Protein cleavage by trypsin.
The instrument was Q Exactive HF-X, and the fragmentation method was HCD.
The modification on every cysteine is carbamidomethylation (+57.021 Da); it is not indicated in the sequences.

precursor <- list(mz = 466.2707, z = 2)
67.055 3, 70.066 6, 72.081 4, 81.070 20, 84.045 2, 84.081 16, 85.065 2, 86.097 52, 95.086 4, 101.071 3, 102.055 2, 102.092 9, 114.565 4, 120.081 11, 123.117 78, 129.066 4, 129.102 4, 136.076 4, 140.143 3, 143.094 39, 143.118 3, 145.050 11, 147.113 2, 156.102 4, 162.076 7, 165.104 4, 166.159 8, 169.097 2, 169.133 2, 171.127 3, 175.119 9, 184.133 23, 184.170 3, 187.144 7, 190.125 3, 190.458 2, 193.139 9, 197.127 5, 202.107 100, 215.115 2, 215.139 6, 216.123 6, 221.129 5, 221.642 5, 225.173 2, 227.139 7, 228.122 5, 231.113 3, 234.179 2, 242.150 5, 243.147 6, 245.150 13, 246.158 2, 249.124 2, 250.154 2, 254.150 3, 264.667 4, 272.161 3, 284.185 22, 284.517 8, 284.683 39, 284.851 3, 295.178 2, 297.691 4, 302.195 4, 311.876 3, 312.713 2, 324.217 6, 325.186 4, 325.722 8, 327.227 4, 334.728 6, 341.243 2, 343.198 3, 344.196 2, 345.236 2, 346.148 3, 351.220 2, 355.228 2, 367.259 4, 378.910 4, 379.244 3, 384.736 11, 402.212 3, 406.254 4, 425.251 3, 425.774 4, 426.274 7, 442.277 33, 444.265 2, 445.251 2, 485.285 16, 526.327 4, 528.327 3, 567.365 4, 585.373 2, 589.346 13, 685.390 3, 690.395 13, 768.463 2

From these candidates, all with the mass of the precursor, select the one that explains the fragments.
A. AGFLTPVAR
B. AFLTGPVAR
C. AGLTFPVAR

Select C (AGLTFPVAR). Matched b and y ions stand at 6 for A, 5 for B and 10 for C.

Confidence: 0.98
Peak labels:
| m/z | ion |
|---|---|
| 70.066 | imm. P |
| 72.081 | imm. V |
| 86.097 | imm. L/I |
| 101.071 | a2+ |
| 120.081 | imm. F |
| 129.066 | b2+ |
| 175.119 | y1+ |
| 221.642 | y4++ |
| 242.150 | b3+ |
| 246.158 | y2+ |
| 254.150 | GLT-H2O internal |
| 272.161 | GLT internal |
| 295.178 | y5++ |
| 325.186 | b4-H2O+ |
| 343.198 | b4+ |
| 344.196 | FPV internal |
| 425.251 | y4-NH3+ |
| 442.277 | y4+ |
| 589.346 | y5+ |
| 690.395 | y6+ |